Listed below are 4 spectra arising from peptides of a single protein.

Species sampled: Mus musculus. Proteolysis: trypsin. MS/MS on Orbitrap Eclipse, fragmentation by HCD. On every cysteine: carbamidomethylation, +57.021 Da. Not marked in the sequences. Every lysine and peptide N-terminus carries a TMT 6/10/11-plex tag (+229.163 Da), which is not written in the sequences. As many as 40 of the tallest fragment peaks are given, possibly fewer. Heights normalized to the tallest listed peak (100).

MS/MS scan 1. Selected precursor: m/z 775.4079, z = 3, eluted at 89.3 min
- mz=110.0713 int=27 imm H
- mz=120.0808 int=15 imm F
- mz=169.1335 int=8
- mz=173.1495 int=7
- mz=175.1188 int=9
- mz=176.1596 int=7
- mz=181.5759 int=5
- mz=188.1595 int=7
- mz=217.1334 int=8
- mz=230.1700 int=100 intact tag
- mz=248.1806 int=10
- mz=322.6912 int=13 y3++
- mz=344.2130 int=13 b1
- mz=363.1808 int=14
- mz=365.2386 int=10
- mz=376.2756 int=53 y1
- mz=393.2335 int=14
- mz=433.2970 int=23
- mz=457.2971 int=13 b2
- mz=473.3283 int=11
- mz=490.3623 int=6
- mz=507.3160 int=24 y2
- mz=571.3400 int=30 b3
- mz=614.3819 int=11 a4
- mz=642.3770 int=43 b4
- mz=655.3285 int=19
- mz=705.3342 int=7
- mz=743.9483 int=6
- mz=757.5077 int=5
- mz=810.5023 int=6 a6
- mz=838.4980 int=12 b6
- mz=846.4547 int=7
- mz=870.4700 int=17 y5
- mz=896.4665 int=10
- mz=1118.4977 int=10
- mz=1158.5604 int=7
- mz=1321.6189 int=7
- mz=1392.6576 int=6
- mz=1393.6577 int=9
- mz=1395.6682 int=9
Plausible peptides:
1. NLNAPVQPFEDPEHMK - 0.99

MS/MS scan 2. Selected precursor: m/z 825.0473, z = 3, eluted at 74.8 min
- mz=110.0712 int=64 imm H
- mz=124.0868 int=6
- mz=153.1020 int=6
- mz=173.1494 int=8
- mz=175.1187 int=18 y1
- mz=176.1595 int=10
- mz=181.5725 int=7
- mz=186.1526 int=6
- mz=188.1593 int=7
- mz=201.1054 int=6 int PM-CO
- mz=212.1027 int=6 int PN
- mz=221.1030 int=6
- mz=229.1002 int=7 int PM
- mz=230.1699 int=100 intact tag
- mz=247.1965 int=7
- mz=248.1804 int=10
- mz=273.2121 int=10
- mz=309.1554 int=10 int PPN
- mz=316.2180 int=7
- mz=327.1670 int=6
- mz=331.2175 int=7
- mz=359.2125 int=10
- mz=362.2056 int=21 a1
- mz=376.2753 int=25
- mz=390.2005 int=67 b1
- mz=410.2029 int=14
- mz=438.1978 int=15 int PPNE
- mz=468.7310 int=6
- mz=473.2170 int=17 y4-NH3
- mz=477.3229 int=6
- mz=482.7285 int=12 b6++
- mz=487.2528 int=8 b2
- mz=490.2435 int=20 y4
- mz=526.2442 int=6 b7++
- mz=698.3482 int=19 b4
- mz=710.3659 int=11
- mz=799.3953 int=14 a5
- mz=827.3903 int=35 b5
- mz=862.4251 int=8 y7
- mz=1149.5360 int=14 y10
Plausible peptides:
1. CPPNEHSCLGTELCVPMSR - 0.99

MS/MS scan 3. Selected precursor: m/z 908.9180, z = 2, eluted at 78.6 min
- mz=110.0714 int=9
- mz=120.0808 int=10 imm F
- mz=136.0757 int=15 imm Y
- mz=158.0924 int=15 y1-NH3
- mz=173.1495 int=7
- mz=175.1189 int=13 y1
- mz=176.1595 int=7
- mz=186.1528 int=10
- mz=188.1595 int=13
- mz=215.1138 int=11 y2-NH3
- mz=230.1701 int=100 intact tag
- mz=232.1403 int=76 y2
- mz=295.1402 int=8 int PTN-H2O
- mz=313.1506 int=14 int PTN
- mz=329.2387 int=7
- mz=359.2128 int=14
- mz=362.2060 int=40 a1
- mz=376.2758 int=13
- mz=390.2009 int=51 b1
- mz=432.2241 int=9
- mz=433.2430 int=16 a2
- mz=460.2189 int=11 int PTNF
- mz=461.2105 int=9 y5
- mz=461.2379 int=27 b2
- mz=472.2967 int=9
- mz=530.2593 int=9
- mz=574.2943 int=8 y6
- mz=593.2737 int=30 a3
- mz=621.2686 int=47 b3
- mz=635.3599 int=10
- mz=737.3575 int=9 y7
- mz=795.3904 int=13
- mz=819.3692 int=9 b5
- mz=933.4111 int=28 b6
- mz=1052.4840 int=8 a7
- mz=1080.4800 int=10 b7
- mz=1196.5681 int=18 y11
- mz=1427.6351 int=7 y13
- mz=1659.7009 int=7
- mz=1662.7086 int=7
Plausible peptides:
1. CACPTNFYLGGDGR - 0.99

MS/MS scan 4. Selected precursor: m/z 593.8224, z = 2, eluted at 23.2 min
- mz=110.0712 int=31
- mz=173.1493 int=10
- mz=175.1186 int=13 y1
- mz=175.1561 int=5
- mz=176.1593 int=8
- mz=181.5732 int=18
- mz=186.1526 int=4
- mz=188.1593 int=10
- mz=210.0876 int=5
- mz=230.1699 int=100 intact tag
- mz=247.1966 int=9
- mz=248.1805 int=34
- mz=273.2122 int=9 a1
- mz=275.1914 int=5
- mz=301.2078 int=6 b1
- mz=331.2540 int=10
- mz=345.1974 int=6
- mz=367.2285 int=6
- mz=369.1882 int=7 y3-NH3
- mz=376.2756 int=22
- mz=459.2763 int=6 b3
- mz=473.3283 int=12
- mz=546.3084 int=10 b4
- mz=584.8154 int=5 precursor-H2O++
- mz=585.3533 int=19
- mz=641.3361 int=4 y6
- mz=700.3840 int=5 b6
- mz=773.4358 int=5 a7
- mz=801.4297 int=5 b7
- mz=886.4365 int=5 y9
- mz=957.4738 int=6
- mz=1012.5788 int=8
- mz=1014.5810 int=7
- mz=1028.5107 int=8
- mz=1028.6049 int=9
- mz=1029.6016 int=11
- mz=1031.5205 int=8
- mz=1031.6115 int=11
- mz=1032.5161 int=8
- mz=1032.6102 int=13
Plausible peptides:
1. AGTSPGTPNR - 0.99

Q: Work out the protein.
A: Prolow-density lipoprotein receptor-related protein 1 (Lrp1, Q91ZX7).